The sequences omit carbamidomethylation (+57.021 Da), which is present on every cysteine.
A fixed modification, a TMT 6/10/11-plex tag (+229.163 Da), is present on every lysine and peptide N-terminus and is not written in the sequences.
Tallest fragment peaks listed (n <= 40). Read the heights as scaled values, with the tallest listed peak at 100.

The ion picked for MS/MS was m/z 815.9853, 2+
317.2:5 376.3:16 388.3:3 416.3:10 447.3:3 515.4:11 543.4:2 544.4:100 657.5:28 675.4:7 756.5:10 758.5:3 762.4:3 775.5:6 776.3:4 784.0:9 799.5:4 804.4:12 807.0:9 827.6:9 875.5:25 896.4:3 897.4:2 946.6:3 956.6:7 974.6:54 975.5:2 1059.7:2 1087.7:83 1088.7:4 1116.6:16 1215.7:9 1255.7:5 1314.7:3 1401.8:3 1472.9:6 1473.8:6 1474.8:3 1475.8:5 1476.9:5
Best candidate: SVVCEAVIPAK
Confidence: confident
Elemental formula: C67[13C]8H129N15[15N]2O20S
Mass error: +1.9 ppm
Bonds covered: 10 of 10
Precursor neutral mass: 1629.956 Da
Explained peaks: 317.2 = b1, 376.3 = y1, 388.3 = a2, 416.3 = b2, 447.3 = y2, 515.4 = b3, 544.4 = y3, 657.5 = y4, 675.4 = b4, 756.5 = y5, 804.4 = b5, 807.0 = precursor-H2O^2, 827.6 = y6, 875.5 = b6, 946.6 = a7, 974.6 = b7, 975.5 = b7 isotope, 1059.7 = a8, 1087.7 = b8, 1088.7 = b8 isotope, 1116.6 = y8, 1215.7 = y9, 1255.7 = b10, 1314.7 = y10

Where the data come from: Material from Homo sapiens was analysed. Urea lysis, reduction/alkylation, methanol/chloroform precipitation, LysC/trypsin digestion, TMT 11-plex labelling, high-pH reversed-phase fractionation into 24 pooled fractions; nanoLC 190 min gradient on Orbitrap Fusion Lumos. Cleaved with trypsin. Instrument: Orbitrap Fusion Lumos (fragmentation by CID). Fragments were measured at unit resolution, so match them within 0.5 m/z.